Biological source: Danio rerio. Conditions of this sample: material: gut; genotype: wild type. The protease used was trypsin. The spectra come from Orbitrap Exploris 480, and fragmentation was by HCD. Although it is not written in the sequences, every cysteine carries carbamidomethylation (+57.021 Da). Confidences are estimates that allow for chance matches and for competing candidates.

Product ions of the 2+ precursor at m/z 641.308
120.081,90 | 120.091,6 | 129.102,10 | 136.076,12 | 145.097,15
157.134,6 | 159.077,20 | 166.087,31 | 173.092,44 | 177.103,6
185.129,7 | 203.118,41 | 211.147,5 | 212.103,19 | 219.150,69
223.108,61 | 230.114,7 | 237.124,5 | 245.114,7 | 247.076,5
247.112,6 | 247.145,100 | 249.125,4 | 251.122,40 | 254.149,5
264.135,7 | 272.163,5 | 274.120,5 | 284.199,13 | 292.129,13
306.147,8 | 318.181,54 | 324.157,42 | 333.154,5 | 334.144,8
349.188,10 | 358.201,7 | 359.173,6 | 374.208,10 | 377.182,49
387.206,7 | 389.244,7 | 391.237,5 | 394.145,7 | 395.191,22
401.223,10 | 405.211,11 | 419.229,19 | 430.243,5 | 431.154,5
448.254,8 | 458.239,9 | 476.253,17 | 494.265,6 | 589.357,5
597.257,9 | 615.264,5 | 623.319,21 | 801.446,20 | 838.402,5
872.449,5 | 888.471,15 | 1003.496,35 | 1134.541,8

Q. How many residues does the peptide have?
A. Length: 11 residues.

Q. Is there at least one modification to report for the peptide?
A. Modifications to report: none.

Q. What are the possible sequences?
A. {"FMDSPDSLIEK": "almost certain"}

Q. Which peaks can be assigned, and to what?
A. [(120.081, "imm(F)"), (251.122, "a2"), (1003.496, "y9"), (801.446, "y7"), (888.471, "y8"), (401.223, "y7^2+"), (129.102, "y1-H2O"), (1134.541, "y10"), (389.244, "y3"), (394.145, "b3"), (589.357, "y5")]

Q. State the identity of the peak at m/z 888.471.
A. m/z 888.471: y8, the last 8 residues (SPDSLIEK), charge 1+.

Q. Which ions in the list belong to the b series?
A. b3.